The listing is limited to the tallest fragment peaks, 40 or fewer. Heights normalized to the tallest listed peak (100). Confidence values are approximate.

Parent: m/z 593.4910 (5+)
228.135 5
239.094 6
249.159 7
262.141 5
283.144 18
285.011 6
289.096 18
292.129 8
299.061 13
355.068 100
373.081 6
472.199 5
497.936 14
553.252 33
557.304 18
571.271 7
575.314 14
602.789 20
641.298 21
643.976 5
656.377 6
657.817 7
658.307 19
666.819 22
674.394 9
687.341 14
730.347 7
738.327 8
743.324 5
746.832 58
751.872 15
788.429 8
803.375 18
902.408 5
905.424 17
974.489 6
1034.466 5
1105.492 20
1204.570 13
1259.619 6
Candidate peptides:
1. KTFPTVNPSTGEVIC[Carbamidomethyl]QVAEGDKEDVDK | 0.90
Theoretical neutral mass: 2962.4230 Da
Bonds covered: 12 of 26
Taxon: Homo sapiens
Neutral mass: 2962.419 Da
Residues the ladder does not order: K1-T5, P8-E12, G20-V25, D26-K27
Peak annotations:
228.135 5 int. QV
239.094 6 ?
249.159 7 ?
262.141 5 y2
283.144 18 ?
285.011 6 ?
289.096 18 int. C[Carbamidomethyl]Q
292.129 8 ?
299.061 13 ?
355.068 100 ?
373.081 6 ?
472.199 5 ?
497.936 14 ?
553.252 33 y10^2+
557.304 18 b5-H2O
571.271 7 int. PSTGEV
575.314 14 b5
602.789 20 y11^2+
641.298 21 ?
643.976 5 ?
656.377 6 b6-H2O
657.817 7 y12-H2O^2+
658.307 19 y12-NH3^2+
666.819 22 y12^2+
674.394 9 b6
687.341 14 ?
730.347 7 ?
738.327 8 y13-NH3^2+
743.324 5 ?
746.832 58 y13^2+
751.872 15 ?
788.429 8 b7
803.375 18 y14^2+
902.408 5 ?
905.424 17 y8
974.489 6 ?
1034.466 5 y9
1105.492 20 y10
1204.570 13 y11
1259.619 6 b12

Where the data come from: Biological source: Homo sapiens. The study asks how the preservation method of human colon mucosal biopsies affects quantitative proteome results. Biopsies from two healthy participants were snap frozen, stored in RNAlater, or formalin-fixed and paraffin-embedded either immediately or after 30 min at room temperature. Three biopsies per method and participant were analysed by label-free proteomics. Conditions of this sample: material: colon mucosal biopsy (sigmoid colon); clinical group: healthy; treatment: snap frozen; time: 0 min before stabilization; method: label-free nanoLC-MS/MS, Q Exactive Plus, positive HCD. Proteolytic enzyme: trypsin. How were the ions fragmented? By HCD.